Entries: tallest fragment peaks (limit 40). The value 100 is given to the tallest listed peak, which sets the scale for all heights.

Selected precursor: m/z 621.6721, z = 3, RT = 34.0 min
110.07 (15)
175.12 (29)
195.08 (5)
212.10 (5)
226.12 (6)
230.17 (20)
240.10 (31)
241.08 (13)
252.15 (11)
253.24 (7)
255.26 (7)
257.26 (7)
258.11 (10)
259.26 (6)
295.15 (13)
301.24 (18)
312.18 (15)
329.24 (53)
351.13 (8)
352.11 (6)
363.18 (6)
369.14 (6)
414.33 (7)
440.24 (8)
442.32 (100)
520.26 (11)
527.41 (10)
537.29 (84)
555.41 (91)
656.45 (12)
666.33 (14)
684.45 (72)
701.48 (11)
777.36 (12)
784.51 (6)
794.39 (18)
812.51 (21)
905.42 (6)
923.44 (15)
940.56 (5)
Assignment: (+229.16)-VLLEQQEQEPQHR
Conf.: almost certain
Modified residues: a TMT 6/10/11-plex tag on the N-terminus
Molecular formula: C77[13C]4H132N23[15N]O26
Share of listed intensity explained: 88%
Cleavages seen: 12 of 12
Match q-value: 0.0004
Measured neutral mass: 1861.994 Da
Order not fixed by the main ion series: none
Peak labels:
110.07: H immonium
175.12: y1
226.12: PQ internal
230.17: cleaved tag
240.10: EQ-H2O internal
258.11: EQ internal
295.15: y2-NH3
301.24: a1
312.18: y2
329.24: b1
363.18: PQH internal
414.33: a2
440.24: y3
442.32: b2
520.26: y4-NH3
527.41: a3
537.29: y4
555.41: b3
656.45: a4
666.33: y5
684.45: b4
777.36: y6-NH3
784.51: a5
794.39: y6
812.51: b5
905.42: y7-H2O
923.44: y7
940.56: b6

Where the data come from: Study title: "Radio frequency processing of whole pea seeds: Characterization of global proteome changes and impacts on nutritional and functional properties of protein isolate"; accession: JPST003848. Derived from Lathyrus oleraceus subsp. oleraceus. The sample: material: seed protein isolate. Enzyme used for proteolysis: trypsin. The instrument in this experiment was Q Exactive.